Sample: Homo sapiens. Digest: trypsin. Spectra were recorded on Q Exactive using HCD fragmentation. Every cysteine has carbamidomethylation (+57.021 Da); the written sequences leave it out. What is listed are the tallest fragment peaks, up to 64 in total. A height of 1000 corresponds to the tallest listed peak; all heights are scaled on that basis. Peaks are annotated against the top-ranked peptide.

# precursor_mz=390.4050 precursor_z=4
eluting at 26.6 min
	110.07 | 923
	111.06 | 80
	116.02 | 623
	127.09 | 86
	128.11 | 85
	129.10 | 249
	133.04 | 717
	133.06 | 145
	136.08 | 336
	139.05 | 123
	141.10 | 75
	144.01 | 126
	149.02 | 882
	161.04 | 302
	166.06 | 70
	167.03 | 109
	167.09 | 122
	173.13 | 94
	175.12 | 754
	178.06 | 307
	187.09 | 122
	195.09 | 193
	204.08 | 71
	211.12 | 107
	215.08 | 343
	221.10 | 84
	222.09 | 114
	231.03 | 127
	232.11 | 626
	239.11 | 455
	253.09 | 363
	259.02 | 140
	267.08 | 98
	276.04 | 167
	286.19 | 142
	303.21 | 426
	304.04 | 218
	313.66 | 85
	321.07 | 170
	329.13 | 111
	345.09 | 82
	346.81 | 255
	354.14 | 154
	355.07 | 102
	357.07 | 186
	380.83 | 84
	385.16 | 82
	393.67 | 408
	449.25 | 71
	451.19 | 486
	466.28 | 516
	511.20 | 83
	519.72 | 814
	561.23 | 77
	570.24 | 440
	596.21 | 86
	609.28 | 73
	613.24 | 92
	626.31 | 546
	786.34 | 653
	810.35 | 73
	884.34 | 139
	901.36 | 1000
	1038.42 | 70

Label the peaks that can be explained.
imm H = 110.07; a1 = 133.04; imm Y = 136.08; y1 = 175.12; internal-TH-CO = 211.12; internal-TH-H2O = 221.10; internal-TH = 239.11; internal-HD = 253.09; y2-NH3 = 286.19; y2 = 303.21; y4^2 = 313.66; b2 = 321.07; y7^3 = 346.81; internal-THD = 354.14; y5-NH3^2 = 385.16; y5^2 = 393.67; y3-NH3 = 449.25; y6^2 = 451.19; y3 = 466.28; y7-NH3^2 = 511.20; y7^2 = 519.72; y8-H2O^2 = 561.23; y8^2 = 570.24; y4-NH3 = 609.28; y4 = 626.31; y5 = 786.34; y6-NH3 = 884.34; y6 = 901.36; y7 = 1038.42

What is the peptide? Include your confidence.
CCVTHDCCYKR (99%)

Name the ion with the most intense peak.
For m/z 901.36, the assignment is y6: the last 6 residues (DCCYKR), charge 1+.

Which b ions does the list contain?
b2.

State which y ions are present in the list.
y1, y2, y3, y4, y5, y6, y7 and y8.